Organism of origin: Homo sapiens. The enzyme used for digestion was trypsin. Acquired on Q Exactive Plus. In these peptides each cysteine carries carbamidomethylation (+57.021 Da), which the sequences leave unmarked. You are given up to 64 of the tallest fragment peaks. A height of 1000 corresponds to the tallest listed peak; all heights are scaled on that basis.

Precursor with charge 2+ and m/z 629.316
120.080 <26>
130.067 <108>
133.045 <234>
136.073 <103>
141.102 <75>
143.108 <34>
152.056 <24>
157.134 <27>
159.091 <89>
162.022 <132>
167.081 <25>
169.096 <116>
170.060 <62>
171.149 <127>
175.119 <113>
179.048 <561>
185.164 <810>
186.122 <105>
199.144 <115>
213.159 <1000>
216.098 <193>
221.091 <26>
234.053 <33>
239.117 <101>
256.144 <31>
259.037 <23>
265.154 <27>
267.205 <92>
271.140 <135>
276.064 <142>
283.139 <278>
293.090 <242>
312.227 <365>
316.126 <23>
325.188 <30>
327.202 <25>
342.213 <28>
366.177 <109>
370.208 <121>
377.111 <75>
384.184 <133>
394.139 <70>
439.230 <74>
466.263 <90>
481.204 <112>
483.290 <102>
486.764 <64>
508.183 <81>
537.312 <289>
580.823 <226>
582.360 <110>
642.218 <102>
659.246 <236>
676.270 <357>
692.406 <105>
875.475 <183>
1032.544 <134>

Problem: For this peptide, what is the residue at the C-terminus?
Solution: C, cysteine.

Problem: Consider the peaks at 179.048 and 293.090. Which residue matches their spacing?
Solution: That is a gap of 114.042, so it matches asparagine (N) (residue mass 114.043).

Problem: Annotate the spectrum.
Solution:
179.048	y1 +C
293.090	y2 +N
394.139	y3 +T
508.183	y4 +N
676.270	y6 +PA
213.159	b2 +VI
312.227	b3 +V
582.360	b6 +VGN
276.064	y2-NH3
377.111	y3-NH3
659.246	y6-NH3
185.164	a2
141.102	int(PA-CO)
169.096	int(PA)
171.149	int(VV-CO)
199.144	int(VV)
216.098	int(NT)
271.140	int(VGN)
283.139	int(NPA)
370.208	int(VVGN)
384.184	int(PANT)

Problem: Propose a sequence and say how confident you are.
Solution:
* VIVVGNPANTNC	99%

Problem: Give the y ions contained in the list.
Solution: y1, y2, y3, y4 and y6.

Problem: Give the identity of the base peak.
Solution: For m/z 213.159, the assignment is b2: the first 2 residues (VI), charge 1+.

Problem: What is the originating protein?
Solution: Malate dehydrogenase, cytoplasmic (MDH1, P40925), residues 126 to 137.